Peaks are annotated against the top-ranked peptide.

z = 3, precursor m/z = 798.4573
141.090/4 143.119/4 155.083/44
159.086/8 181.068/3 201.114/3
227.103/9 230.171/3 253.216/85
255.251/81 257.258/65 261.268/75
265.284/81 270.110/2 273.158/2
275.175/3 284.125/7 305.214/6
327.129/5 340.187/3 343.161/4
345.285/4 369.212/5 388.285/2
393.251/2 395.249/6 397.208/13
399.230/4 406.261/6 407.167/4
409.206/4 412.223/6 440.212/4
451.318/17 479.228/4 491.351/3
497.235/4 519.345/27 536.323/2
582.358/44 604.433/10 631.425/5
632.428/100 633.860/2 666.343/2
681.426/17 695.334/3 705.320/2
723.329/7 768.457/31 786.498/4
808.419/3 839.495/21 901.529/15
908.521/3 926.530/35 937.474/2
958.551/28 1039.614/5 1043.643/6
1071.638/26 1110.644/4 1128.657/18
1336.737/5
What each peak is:
451.318,y1
582.358,y2
681.426,y3
768.457,y4
839.495,y5
926.530,y6
1039.614,y7
406.261,b1
519.345,b2
632.428,b3
786.498,b5
901.529,b6
958.551,b7
1071.638,b8
1128.657,b9
908.521,y6-H2O
1110.644,b9-H2O
1336.737,b11-H2O
491.351,a2
604.433,a3
1043.643,a8
155.083,int(PG)
227.103,int(PE)
270.110,int(PGD)
284.125,int(GPE)
327.129,int(PGDG)
340.187,int(PEI)
343.161,int(GDGI)
397.208,int(IGPE)
440.212,int(PGDGI)
497.235,int(PGDGIG)
305.214,cleaved tag
Peptide matches:
#1 [+304.2071]-TLIPGDGIGPEISASVMK[+304.2071] 99%
Molecular formula: C94[13C]14H183N21[15N]4O32S
Theoretical neutral mass: 2392.3533 Da
Error: -1.3 ppm
Cleavages seen: 15 of 17
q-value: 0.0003
Precursor neutral mass: 2392.350 Da
Order not fixed by the main ion series: P4-G5, P10-E11

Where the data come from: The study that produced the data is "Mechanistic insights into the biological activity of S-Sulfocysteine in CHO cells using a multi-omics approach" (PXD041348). In terms of species, the sample is from Cricetulus griseus. Recorded for this sample: run type: fraction series; strain: CHO-K1 GS; material: cells; extract: tryptic peptides, high pH reversed-phase fraction; fraction: fraction 3. The proteins had been digested by trypsin. The experiment used timsTOF Pro as its mass spectrometer.